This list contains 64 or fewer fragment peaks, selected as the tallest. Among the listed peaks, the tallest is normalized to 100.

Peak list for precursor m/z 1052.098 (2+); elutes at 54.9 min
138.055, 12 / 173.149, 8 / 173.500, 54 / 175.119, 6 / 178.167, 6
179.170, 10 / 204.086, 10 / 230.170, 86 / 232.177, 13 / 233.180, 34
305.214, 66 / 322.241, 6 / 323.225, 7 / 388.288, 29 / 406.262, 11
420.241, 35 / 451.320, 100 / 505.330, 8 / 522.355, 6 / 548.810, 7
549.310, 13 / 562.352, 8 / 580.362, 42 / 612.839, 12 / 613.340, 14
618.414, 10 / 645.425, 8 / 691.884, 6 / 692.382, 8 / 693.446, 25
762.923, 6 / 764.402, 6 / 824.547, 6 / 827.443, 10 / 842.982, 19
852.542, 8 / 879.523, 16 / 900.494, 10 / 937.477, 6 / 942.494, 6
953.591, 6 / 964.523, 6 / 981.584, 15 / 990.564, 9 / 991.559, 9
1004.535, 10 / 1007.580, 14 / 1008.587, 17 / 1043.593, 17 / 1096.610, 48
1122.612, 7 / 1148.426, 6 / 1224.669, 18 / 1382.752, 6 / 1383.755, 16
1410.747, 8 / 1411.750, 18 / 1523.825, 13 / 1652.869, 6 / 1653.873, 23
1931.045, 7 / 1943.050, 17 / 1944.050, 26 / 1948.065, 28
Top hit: (tmtpro)-DK(tmtpro)EDQWLEK(tmtpro)
Confidence: 0.99
PTMs: a TMTpro tag on the N-terminus, a TMTpro tag on K2 and a TMTpro tag on K9; Formula: C76[13C]21H154N16[15N]6O28; Calculated mass: 2102.1830 Da; Matched intensity: 48%; Backbone bonds with an ion: 8 of 8; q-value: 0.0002; Source protein: Neural cell adhesion molecule 2 (Ncam2, Q6RKB3); Protein positions: 634-642; Protein's organism: Rattus norvegicus; Residues the ladder does not order: none
Marked peaks:
m/z 451.320: y1+
m/z 580.362: y2+
m/z 693.446: y3+
m/z 879.523: y4+
m/z 1007.580: y5+
m/z 1122.612: y6+
m/z 420.241: b1+
m/z 852.542: b2+
m/z 981.584: b3+
m/z 1096.610: b4+
m/z 548.810: b4++
m/z 1224.669: b5+
m/z 612.839: b5++
m/z 1410.747: b6+
m/z 1523.825: b7+
m/z 1652.869: b8+
m/z 562.352: y2-H2O+
m/z 990.564: y5-NH3+
m/z 824.547: a2+
m/z 953.591: a3+
m/z 1382.752: a6+
m/z 1043.593: parent-NH3++
m/z 305.214: whole tag
m/z 613.340: b5++ M+1
m/z 991.559: y5-NH3+ M+1
m/z 1008.587: y5+ M+1

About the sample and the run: Sample from Rattus norvegicus. Recorded for this sample: material: whole brain. Protease for the digest: trypsin. Instrument = Orbitrap Fusion; fragmentation = HCD.